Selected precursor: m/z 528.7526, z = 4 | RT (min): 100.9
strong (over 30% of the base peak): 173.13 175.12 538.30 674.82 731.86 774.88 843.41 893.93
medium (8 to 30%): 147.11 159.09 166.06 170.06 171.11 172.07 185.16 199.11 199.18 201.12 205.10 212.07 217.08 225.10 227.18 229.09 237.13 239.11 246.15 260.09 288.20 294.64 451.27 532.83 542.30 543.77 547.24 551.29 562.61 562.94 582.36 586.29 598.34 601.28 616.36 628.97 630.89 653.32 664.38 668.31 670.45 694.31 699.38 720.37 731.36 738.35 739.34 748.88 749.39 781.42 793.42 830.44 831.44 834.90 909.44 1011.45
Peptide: GGNPTHSIFDRYNDSYLR
Posterior probability: 0.99
Could also be: none
PTMs: none
Molecular formula: C92H134N28O30
Calculated mass: 2110.9821 Da
Error: -0.4 ppm
Share of listed intensity explained: 56%
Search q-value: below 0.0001
Residues the ladder does not order: G1-N3, R11-N13
Peak annotations: 774.88 = y12++ | 674.82 = y10++ | 538.30 = y4 | 843.41 = y13++ | 175.12 = y1 | 893.93 = y14++ | 731.86 = y11++ M+1 | 173.13 = internal SI-CO | 731.36 = y11++ | 172.07 = internal GN | 543.77 = y8++ | 451.27 = y3 | 171.11 = internal PT-CO | 601.28 = y9++ | 201.12 = internal SI | 229.09 = b3 | 653.32 = y5 | 288.20 = y2 | 239.11 = internal TH | 212.07 = b3-NH3 | 562.94 = y13+++ M+1 | 834.90 = y13-NH3++ | 225.10 = internal HS | 562.61 = y13+++ | 199.11 = internal PT

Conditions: Organism of origin: Arabidopsis thaliana. The sample: material: seedlings; time: 8 days growth, 6 h biotin labelling; medium: liquid medium; extract: streptavidin-purified biotinylated proteins, on-bead trypsin digest. Protease: trypsin. The peptides were measured on Q Exactive Plus.